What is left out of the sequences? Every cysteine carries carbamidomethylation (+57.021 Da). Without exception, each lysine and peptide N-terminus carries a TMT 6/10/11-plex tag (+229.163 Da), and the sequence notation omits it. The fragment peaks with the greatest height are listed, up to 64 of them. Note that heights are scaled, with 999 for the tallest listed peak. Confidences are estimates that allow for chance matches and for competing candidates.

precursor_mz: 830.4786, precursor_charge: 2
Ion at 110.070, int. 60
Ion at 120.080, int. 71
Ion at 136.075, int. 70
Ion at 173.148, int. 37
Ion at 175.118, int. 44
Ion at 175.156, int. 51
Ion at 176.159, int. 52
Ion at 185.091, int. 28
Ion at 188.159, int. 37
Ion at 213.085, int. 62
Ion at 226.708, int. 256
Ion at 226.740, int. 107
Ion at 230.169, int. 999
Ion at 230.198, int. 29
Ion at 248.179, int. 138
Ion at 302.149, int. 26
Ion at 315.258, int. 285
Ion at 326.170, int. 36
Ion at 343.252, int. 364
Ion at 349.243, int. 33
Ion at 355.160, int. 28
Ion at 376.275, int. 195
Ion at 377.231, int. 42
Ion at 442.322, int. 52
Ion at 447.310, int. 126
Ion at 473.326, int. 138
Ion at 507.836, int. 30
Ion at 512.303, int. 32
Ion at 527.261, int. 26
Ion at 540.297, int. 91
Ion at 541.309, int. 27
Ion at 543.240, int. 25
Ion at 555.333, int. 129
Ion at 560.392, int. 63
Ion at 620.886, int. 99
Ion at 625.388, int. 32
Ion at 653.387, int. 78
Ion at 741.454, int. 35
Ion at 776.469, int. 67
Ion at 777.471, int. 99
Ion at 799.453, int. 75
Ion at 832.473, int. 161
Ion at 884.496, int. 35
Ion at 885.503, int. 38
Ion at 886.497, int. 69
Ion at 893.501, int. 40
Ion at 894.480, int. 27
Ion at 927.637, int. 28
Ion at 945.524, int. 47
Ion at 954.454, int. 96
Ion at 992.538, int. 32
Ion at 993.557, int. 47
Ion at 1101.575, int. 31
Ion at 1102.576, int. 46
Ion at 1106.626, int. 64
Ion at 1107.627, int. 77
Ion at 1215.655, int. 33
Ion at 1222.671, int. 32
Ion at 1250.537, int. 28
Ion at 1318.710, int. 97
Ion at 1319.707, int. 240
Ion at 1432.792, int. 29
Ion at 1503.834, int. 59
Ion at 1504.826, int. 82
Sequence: LPDLTDSELAK
How sure: 0.99
Elemental formula: C68[13C]8H128N14[15N]2O24 | Calculated monoisotopic mass: 1658.9496 Da | Mass error: -4.2 ppm | Intensity explained: 41% | Backbone bonds with an ion: 7 of 10 | Peptide ends: one end was not made by the enzyme | Order not fixed by the main ion series: P2-D3, T5-D6, S7-E8
Assigned peaks: 230.169 cleaved tag, 315.258 a1, 326.170 PDL internal, 343.252 b1, 376.275 y1, 447.310 y2, 555.333 b3, 560.392 y3, 776.469 y5, 884.496 b6, 885.503 b6 13C, 992.538 y7

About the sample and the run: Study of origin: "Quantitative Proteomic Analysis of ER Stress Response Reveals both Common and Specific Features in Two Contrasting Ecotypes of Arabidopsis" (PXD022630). The material is from Arabidopsis thaliana. The sample: material: whole seedlings. Protease: trypsin. Precursors were fragmented using HCD; instrument: Q Exactive.